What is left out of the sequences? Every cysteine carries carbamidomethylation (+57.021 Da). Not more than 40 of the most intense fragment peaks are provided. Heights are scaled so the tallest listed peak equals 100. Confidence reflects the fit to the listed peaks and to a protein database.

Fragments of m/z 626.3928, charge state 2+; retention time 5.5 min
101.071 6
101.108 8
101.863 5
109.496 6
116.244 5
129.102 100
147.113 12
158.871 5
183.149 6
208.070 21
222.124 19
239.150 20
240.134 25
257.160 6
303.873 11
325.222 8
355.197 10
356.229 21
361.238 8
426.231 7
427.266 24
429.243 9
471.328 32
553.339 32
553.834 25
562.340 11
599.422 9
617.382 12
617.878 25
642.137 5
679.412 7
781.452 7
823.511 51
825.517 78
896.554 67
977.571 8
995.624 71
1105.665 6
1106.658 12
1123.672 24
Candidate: KQVAPEKPVKK (almost certain)
Molecular formula: C57H102N16O15
Calculated monoisotopic mass: 1250.7711 Da
Mass error: -0.0 ppm
Matched intensity: 82%
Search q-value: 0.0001
From protein: Activated RNA polymerase II transcriptional coactivator p15 (SUB1, P53999)
Organism: Homo sapiens
Precursor neutral mass: 1250.771 Da
Order taken from the database: P5-E6, P8-V9
Peak labels:
147.11  y1
471.33  y4
599.42  y5
825.52  y7
896.55  y8
995.62  y9
1123.67  y10
562.34  y10 2+
257.16  b2
356.23  b3
427.27  b4
781.45  b7
977.57  b9
1105.67  b10
553.34  b10 2+
129.10  y1-H2O
1106.66  y10-NH3
553.83  y10-NH3 2+
239.15  b2-H2O
240.13  b2-NH3
101.11  a1
617.38  p-H2O 2+
617.88  p-NH3 2+
325.22  KPV internal
355.20  PEK internal
426.23  APEK internal
679.41  PEKPVK internal
101.07  imm(Q)

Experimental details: Sample: Homo sapiens. The enzyme used for digestion was trypsin. Acquired on Q Exactive with HCD.